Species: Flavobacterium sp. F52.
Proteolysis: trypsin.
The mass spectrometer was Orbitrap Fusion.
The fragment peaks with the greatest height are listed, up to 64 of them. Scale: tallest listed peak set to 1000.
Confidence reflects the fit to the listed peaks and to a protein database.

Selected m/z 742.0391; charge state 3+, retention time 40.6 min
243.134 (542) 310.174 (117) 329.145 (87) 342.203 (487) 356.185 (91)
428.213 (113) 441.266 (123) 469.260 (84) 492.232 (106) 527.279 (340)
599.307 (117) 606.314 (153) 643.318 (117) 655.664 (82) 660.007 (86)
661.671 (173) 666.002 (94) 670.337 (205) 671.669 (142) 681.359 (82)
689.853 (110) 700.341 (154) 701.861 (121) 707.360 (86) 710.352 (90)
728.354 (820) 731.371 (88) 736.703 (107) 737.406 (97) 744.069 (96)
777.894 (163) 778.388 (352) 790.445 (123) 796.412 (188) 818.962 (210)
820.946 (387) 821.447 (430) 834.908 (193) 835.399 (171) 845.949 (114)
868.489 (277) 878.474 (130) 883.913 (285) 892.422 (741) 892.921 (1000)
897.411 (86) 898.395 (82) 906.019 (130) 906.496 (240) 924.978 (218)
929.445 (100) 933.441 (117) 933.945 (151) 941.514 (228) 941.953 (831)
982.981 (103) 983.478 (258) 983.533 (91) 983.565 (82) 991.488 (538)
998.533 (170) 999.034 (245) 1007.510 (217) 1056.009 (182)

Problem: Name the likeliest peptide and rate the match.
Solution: IEVVDNVGNSTIFETHFFR
Estimated confidence: almost certain, 99%

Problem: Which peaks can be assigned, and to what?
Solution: b2 (243.134), VDN internal (329.145), b3 (342.203), VVDN internal (428.213), b4 (441.266), y3 (469.260), y7(2+) (492.232), y9(2+) (599.307), y4 (606.314), b6 (670.337), y5 (707.360), y12(2+) (728.354), y13(2+) (777.894), y14(2+) (834.908), y15-NH3(2+) (883.913), y15(2+) (892.422), y15(2+) M+1 (892.921), y16-NH3(2+) (933.441), y16-NH3(2+) M+1 (933.945), y16(2+) (941.953), y17-NH3(2+) (982.981), y7 (983.478), y17(2+) (991.488), y18(2+) (1056.009)

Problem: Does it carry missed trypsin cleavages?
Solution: It has none.

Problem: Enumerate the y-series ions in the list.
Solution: y3, y4, y5, y7, y9, y12, y13, y14, y15, y16, y17 and y18.

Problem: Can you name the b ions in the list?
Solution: b2, b3, b4 and b6.